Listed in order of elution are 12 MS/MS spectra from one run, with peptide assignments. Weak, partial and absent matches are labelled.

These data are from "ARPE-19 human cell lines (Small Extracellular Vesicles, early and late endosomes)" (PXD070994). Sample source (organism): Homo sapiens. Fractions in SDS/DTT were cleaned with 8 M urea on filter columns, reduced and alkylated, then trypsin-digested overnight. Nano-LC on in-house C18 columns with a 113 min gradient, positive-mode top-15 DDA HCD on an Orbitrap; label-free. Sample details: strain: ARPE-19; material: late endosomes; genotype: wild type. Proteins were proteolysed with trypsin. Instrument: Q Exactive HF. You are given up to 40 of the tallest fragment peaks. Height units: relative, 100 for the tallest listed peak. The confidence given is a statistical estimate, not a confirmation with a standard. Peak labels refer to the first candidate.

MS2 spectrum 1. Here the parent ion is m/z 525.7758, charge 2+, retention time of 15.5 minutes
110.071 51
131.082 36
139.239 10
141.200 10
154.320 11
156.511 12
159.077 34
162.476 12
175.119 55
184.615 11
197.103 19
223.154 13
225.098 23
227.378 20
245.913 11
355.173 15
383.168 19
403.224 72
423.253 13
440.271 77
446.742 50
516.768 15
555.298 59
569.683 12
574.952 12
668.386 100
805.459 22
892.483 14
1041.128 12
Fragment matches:
- y1 +R, 175.12
- y3 +HK, 440.27
- y4 +D, 555.30
- y5 +L, 668.39
- y6 +H, 805.46
- y6^2+, 403.22
- y7 +S, 892.48
- y7^2+, 446.74
- b2 +SA, 159.08
- b4 +SH, 383.17
- y3-NH3, 423.25
- a2, 131.08
- a4, 355.17
- precursor-H2O^2+, 516.77
- int SH-CO, 197.10
- int SH, 225.10
- imm(H), 110.07
Top hit: SASHLDHKR
Estimated confidence: confident
Not ruled out: none

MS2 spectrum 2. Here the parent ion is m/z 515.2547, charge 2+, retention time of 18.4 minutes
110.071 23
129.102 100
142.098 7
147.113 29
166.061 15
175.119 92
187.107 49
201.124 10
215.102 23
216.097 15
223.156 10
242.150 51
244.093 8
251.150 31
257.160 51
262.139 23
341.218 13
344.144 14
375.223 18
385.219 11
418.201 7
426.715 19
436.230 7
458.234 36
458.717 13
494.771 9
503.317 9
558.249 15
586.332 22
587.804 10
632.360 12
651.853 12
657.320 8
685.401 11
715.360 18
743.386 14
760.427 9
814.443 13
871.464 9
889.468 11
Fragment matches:
- y1 +K, 147.11
- y7^2+, 458.72
- b2 +LH, 251.15
- y1-H2O, 129.10
- y6-CH4SO, 715.36
- y7-CH4SO^2+, 426.72
- a2, 223.16
- imm(H), 110.07
Top hit: LHEEINM(+15.99)K
Estimated confidence: leaning
Not ruled out: LHEM(+15.99)EGAVK, doubtful
Another precursor seems to contribute: NEKGEVEQEKLDK/3 at m/z 515.93, with b2 244.09, y2 262.14, y3 375.22, y4 503.32, b5 558.25, y5 632.36, b6 657.32, y7 889.47

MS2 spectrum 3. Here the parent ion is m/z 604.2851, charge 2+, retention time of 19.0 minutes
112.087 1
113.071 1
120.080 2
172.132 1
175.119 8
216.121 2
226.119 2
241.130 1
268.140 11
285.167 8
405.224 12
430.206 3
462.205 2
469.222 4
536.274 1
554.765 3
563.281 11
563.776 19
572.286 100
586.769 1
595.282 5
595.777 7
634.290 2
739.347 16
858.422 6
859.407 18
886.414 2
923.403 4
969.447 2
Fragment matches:
- y1 +R, 175.12
- y3 +FM(+15.99), 469.22
- y8, 923.40
- y8^2+, 462.21
- b2 +QR, 285.17
- b7, 739.35
- b8 +F, 886.41
- y3-CH4SO, 405.22
- y6-CH4SO, 634.29
- y8-CH4SO, 859.41
- y8-CH4SO^2+, 430.21
- b2-NH3, 268.14
- b9-CH4SO, 969.45
- a8, 858.42
- precursor-CH4SO^2+, 572.29
- precursor-H2O^2+, 595.28
- precursor-NH3^2+, 595.78
- imm(R-NH3), 112.09
- imm(F), 120.08
Top hit: QRPQGGDFM(+15.99)R
Estimated confidence: fairly confident
Not ruled out: none

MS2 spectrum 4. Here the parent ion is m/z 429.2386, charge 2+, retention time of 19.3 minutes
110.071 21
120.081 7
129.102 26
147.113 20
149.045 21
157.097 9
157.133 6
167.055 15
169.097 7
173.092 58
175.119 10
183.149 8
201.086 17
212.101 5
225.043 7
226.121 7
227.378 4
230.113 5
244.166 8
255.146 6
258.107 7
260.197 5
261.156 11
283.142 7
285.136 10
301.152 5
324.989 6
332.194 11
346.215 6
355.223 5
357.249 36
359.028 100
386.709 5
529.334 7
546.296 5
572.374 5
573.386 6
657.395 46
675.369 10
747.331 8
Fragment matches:
- y1 +K, 147.11
- y2 +I, 260.20
- y3 +P, 357.25
- y5 +TA, 529.33
- y7 +GA, 657.40
- b2 +AE, 201.09
- b3 +G, 258.11
- y1-H2O, 129.10
- a2, 173.09
- a3, 230.11
- int GATA, 301.15
Top hit: AEGATAPIK
Estimated confidence: confident
Not ruled out: none

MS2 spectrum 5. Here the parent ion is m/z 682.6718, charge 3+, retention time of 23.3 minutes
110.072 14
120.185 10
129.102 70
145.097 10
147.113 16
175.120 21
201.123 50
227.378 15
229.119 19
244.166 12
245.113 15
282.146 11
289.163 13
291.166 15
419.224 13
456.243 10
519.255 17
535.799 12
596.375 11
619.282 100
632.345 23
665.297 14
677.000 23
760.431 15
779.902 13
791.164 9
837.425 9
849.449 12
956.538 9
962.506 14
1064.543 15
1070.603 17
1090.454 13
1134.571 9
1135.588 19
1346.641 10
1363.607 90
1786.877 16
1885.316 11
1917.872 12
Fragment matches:
- y1 +R, 175.12
- y2 +N, 289.16
- y4 +TE, 519.26
- y5 +I, 632.35
- y6 +K, 760.43
- y8 +PV, 956.54
- y10 +GG, 1070.60
- y10^2+, 535.80
- y18, 1786.88
- y19 +M, 1917.87
- b4^2+, 245.11
- b12, 1090.45
- precursor-NH3^3+, 677.00
Top hit: KMNDSNSAGAGGPVKITENR
Estimated confidence: confident
Not ruled out: none

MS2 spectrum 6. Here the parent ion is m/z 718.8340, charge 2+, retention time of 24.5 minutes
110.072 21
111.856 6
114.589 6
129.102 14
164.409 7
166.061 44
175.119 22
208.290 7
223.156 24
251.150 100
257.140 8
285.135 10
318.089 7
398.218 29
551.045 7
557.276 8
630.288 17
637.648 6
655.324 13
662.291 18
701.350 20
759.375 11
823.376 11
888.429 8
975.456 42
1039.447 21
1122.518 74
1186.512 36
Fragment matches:
- y1 +R, 175.12
- y7, 823.38
- y9 +SE, 1039.45
- y10 +F, 1186.51
- y11^2+ +H, 662.29
- b2 +LH, 251.15
- b3 +F, 398.22
- y5-CH4SO, 557.28
- y7-CH4SO, 759.38
- y9-CH4SO, 975.46
- y10-CH4SO, 1122.52
- y11-CH4SO^2+, 630.29
- a2, 223.16
- int HF-CO, 257.14
- int HF, 285.14
- imm(H), 110.07
Top hit: LHFSETTANNM(+15.99)R
Estimated confidence: fairly confident
Not ruled out: none

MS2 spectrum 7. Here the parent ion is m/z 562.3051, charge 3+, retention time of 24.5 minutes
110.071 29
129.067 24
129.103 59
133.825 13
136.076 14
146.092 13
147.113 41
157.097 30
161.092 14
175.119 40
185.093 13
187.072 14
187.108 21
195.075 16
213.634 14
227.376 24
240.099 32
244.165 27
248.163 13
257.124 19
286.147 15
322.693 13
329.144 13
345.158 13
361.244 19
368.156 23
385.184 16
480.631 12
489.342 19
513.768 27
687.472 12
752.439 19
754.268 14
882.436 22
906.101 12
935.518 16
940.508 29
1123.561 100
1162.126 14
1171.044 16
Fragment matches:
- y1 +K, 147.11
- y2 +T, 248.16
- y3 +L, 361.24
- y4 +K, 489.34
- y6 +VV, 687.47
- b2 +QQ, 257.12
- b3 +Q, 385.18
- y1-H2O, 129.10
- b2-NH3, 240.10
- b3-NH3, 368.16
- int NDV, 329.14
Top hit: QQQQQQNDVVKLTK
Estimated confidence: confident
Not ruled out: none

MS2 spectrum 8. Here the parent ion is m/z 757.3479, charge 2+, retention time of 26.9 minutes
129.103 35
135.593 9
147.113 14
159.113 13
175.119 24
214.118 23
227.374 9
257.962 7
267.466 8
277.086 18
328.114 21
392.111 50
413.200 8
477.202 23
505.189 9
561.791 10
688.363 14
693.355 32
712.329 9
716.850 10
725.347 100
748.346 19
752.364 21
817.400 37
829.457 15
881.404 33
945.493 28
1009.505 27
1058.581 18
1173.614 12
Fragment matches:
- y1 +R, 175.12
- y6, 752.36
- y7 +E, 881.40
- y8 +K, 1009.51
- y9^2+ +I, 561.79
- b2 +M(+15.99)E, 277.09
- b3 +D, 392.11
- b4 +I, 505.19
- y6-CH4SO, 688.36
- y7-CH4SO, 817.40
- y9-CH4SO, 1058.58
- y10-CH4SO, 1173.61
- b3-CH4SO, 328.11
- a4, 477.20
- precursor-CH4SO^2+, 725.35
- precursor-H2O^2+, 748.35
Top hit: M(+15.99)EDIKESIETM(+15.99)R
Estimated confidence: confident
Not ruled out: none

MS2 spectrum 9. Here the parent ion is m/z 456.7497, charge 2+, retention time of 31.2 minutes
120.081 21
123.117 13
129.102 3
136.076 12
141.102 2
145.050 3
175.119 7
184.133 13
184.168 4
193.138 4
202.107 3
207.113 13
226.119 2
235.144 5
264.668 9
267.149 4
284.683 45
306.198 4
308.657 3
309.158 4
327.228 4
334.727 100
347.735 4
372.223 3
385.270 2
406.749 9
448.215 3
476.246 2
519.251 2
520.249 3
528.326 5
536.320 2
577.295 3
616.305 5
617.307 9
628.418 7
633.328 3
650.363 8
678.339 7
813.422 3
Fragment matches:
- y1 +R, 175.12
- y4 +VYV, 536.32
- y5 +N, 650.36
- y6 +Y, 813.42
- b4, 476.25
- a2, 235.14
- imm(Y), 136.08
Top hit: VYNVYVR
Estimated confidence: fairly confident
Not ruled out: none

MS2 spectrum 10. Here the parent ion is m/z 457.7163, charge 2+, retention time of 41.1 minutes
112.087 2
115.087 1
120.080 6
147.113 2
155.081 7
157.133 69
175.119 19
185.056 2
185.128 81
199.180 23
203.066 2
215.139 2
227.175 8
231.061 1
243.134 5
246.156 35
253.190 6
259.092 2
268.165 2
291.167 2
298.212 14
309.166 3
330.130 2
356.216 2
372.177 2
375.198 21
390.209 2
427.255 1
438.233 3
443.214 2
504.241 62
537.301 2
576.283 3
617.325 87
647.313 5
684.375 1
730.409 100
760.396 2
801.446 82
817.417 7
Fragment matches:
- y1 +K, 147.11
- y3 +GS, 291.17
- y4 +F, 438.23
- y5 +V, 537.30
- y6 +F, 684.38
- b2 +DD, 231.06
- a2, 203.07
- imm(F), 120.08
Top hit: DDFVFGSK
Estimated confidence: fairly confident
Not ruled out: none
Another precursor seems to contribute: LALLEEAR/2 at m/z 457.77, with y1 175.12, b2 185.13, y2 246.16, b3 298.21, y3 375.20, y4 504.24, y5 617.33, y6 730.41, y7 801.45

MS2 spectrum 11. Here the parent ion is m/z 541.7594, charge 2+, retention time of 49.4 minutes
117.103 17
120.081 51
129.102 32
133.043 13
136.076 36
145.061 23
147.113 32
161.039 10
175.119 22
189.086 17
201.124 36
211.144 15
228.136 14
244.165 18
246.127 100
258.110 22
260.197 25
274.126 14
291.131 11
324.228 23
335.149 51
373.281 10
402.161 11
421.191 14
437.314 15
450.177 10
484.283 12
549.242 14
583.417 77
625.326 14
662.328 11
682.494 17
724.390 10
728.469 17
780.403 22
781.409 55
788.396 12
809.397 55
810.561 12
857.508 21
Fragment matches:
- y1 +R, 175.12
- y2 +C(+57.02), 335.15
- y3 +D, 450.18
- y4 +V, 549.24
- y5 +L, 662.33
- y6 +F, 809.40
- b2 +C(+57.02)I, 274.13
- b3 +F, 421.19
- a1, 133.04
- a2, 246.13
- imm(F), 120.08
Top hit: C(+57.02)IFLVDC(+57.02)R
Estimated confidence: confident
Not ruled out: none

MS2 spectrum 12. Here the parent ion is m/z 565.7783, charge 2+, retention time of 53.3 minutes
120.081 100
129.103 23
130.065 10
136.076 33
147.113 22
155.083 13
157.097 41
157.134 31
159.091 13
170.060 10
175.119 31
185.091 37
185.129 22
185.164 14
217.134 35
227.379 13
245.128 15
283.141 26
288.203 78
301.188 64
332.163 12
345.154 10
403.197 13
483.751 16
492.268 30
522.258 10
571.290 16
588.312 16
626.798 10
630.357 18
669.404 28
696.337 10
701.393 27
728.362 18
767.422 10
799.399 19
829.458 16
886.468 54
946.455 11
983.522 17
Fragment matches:
- y1 +K, 147.11
- y3 +PG, 301.19
- y6 +YYT, 728.36
- y7 +A, 799.40
- y8 +F, 946.46
- y9^2+ +P, 522.26
- b2 +SP, 185.09
- b3 +F, 332.16
- b4 +A, 403.20
- y1-H2O, 129.10
- a2, 157.10
- imm(F), 120.08
- imm(Y), 136.08
Top hit: SPFAYYTPGK
Estimated confidence: confident
Not ruled out: none
Another precursor seems to contribute: FPGQLNADLR/2 at m/z 565.80, with y1 175.12, b2 245.13, y2 288.20, y5 588.31, y6 701.39, y7 829.46, y8 886.47, y9 983.52